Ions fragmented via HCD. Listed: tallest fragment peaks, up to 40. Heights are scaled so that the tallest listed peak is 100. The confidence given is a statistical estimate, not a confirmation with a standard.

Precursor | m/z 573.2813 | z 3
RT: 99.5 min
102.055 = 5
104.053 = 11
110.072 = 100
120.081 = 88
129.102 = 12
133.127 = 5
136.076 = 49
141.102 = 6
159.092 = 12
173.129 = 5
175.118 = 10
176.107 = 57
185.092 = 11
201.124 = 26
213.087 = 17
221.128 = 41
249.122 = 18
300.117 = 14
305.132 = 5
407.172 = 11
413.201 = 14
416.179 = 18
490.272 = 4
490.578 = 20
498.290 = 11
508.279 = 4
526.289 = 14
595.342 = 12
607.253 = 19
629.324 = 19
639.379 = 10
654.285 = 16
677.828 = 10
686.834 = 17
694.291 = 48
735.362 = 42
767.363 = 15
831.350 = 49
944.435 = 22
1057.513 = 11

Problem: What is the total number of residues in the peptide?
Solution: It contains 15 residues.

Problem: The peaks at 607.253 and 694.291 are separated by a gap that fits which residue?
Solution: Peak-to-peak difference 87.038; matches serine (S), residue mass 87.032.

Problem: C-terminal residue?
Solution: Residue: arginine (R).

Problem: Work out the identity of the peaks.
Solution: [(110.072, "immonium H"), (120.081, "immonium F"), (173.129, "int. SL-CO"), (175.118, "y1+"), (185.092, "int. PD-CO"), (201.124, "int. SL"), (213.087, "int. PD"), (221.128, "a2+"), (249.122, "b2+"), (300.117, "int. PDS"), (407.172, "y7-H2O++"), (413.201, "int. PDSL"), (416.179, "y7++"), (490.578, "y13+++"), (526.289, "int. PDSLL"), (607.253, "y5+"), (629.324, "y11++"), (677.828, "y12-H2O++"), (686.834, "y12++"), (694.291, "y6+"), (735.362, "y13++"), (831.350, "y7+"), (944.435, "y8+"), (1057.513, "y9+")]

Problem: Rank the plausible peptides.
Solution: FTPDSLLLHSSGQC[Carbamidomethyl]R 0.99